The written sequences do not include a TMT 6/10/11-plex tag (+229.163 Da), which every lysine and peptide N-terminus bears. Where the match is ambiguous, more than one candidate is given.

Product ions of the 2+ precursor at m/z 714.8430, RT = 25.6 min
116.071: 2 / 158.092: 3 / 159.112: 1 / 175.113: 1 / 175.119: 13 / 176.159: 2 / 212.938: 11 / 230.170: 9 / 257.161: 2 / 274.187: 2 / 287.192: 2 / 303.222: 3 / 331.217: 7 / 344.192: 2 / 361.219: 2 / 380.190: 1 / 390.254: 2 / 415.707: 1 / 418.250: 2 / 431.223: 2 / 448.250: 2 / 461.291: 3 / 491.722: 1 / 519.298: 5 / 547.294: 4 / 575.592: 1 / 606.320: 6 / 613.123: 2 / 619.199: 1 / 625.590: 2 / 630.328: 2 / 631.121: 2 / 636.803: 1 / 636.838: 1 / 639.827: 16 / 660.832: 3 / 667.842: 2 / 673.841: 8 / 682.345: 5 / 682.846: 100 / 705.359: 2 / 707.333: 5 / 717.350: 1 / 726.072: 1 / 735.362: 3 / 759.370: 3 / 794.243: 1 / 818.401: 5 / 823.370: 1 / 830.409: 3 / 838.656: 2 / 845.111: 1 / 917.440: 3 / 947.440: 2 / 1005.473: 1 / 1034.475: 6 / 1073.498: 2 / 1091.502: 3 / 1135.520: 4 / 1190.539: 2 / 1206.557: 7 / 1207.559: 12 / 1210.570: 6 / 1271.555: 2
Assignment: TSEM[Oxidation]EASSSVR (near certain)
Modified residues: oxidation on M4
Formula: C53[13C]4H98N15[15N]O24S
Explained intensity: 62%
Species: Equus caballus
Labelled peaks: {"682.846": "prec-64^2", "175.119": "y1", "230.170": "whole tag", "331.217": "b1", "606.320": "y6", "1034.475": "y10-64", "519.298": "a3", "818.401": "y8-64", "547.294": "b3", "735.362": "y7", "830.409": "b6-64", "917.440": "b7-64", "759.370": "b5-64", "158.092": "y1-17", "303.222": "a1", "1091.502": "b9-64", "274.187": "y2", "257.161": "y2-17", "390.254": "a2", "418.250": "b2", "344.192": "y3-17", "947.440": "y9-64", "361.219": "y3", "448.250": "y4", "431.223": "y4-17", "630.328": "b4-64", "717.350": "y7-18", "823.370": "b5"}

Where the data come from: Taxonomy: Equus caballus. Enzyme: trypsin. Spectra were acquired on Q Exactive HF.